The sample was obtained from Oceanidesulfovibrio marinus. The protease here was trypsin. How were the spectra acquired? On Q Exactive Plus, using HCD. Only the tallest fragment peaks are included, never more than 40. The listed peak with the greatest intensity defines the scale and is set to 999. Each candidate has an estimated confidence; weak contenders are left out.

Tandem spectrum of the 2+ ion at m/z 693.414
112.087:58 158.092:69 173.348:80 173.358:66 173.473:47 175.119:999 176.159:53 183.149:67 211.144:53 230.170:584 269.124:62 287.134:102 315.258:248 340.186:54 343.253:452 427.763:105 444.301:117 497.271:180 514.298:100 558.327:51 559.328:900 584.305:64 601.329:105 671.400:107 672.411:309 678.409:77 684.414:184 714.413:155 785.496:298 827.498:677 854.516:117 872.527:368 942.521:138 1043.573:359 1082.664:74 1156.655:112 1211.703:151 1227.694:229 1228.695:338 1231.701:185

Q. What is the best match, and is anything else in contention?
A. (tmt)-LTDIISPIER 99%

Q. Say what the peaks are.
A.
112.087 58 imm R-NH3
158.092 69 y1-NH3
173.348 80 unassigned
173.358 66 unassigned
173.473 47 unassigned
175.119 999 y1
176.159 53 unassigned
183.149 67 internal-PI-CO
211.144 53 internal-PI
230.170 584 whole tag
269.124 62 unassigned
287.134 102 y2-NH3
315.258 248 a1
340.186 54 internal-PIE
343.253 452 b1
427.763 105 unassigned
444.301 117 b2
497.271 180 y4-NH3
514.298 100 y4
558.327 51 unassigned
559.328 900 b3
584.305 64 y5-NH3
601.329 105 y5
671.400 107 unassigned
672.411 309 b4
678.409 77 unassigned
684.414 184 precursor-H2O++
714.413 155 y6
785.496 298 b5
827.498 677 y7
854.516 117 b6-H2O
872.527 368 b6
942.521 138 y8
1043.573 359 y9
1082.664 74 b8
1156.655 112 unassigned
1211.703 151 b9
1227.694 229 unassigned
1228.695 338 unassigned
1231.701 185 unassigned